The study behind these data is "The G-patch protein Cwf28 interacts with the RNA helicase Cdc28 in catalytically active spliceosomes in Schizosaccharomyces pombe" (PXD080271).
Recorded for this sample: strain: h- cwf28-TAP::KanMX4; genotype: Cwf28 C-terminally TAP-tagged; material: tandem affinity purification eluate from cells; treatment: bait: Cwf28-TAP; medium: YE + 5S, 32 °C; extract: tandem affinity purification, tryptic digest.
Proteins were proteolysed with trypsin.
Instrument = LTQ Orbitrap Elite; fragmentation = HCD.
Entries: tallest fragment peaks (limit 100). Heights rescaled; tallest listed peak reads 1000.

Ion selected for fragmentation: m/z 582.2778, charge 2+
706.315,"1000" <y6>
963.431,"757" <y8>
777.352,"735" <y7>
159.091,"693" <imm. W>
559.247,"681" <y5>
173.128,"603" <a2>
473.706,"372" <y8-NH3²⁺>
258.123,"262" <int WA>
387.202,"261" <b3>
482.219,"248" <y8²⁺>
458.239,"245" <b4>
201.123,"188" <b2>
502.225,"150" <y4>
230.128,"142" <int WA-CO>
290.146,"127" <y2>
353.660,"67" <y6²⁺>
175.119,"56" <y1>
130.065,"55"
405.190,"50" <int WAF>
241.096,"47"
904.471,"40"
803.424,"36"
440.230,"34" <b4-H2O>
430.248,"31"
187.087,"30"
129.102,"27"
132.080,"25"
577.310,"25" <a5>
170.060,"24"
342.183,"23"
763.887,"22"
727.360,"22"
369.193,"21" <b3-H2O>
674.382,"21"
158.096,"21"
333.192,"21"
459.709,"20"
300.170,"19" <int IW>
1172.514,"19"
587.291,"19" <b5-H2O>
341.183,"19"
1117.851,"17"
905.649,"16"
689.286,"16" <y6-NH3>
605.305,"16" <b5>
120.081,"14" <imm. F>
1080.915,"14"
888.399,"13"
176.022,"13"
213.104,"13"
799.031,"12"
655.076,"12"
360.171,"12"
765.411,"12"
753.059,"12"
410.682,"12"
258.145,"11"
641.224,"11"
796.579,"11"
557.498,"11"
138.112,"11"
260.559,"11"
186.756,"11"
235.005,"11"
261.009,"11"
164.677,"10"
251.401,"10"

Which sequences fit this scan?
SIWAFGPDDR (confidence 0.99)

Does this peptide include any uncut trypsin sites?
None were missed.